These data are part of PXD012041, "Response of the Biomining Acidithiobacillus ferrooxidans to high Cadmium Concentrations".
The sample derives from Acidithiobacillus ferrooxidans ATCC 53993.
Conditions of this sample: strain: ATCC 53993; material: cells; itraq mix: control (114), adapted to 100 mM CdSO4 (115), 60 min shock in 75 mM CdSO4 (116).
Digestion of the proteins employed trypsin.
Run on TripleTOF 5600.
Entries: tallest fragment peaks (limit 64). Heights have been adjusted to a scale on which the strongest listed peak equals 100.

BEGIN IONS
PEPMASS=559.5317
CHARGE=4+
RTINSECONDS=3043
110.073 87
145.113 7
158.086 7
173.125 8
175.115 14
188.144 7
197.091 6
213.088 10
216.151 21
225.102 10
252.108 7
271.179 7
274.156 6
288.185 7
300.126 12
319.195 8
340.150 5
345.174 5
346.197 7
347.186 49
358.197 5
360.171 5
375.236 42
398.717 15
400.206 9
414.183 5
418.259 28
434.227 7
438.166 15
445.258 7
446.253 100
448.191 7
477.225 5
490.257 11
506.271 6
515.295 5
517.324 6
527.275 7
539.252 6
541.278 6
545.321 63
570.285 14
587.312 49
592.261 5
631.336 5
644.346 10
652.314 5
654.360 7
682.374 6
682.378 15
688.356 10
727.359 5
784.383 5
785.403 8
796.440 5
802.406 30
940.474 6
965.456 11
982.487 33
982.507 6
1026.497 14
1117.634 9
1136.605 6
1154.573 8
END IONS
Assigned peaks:
- Imm-H, 110.073
- internal PD, 213.088
- internal HN, 252.108
- y2-NH3, 271.179
- a2, 319.195
- b2, 347.186
- y3, 375.236
- b6++, 398.717
- a3, 418.259
- b7++, 434.227
- b3, 446.253
- y4, 490.257
- a4, 517.324
- b9++, 541.278
- b4, 545.321
- y5-NH3, 570.285
- y5, 587.312
- b5, 682.378
- y6, 688.356
- y7-H2O, 784.383
- b6, 796.440
- y7, 802.406
- b8-NH3, 965.456
- b8, 982.487
- y9, 1026.497
- y10, 1154.573
Call: [+144.1021]-AMVVHNADVQSHNTPDSIR (high)
Modified residues: an iTRAQ 4-plex tag on the N-terminus
Elemental formula: C90[13C]3H151N30[15N]O31S
Calculated mass: 2234.0984 Da
Precursor mass error: -0.3 ppm
Matched intensity: 69%
Bond coverage: 14 of 18
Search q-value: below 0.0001
Protein's organism: Acidithiobacillus ferrooxidans
Measured neutral mass: 2234.098 Da
Stretches of unproven order: A1-M2, S11-H12, S17-R19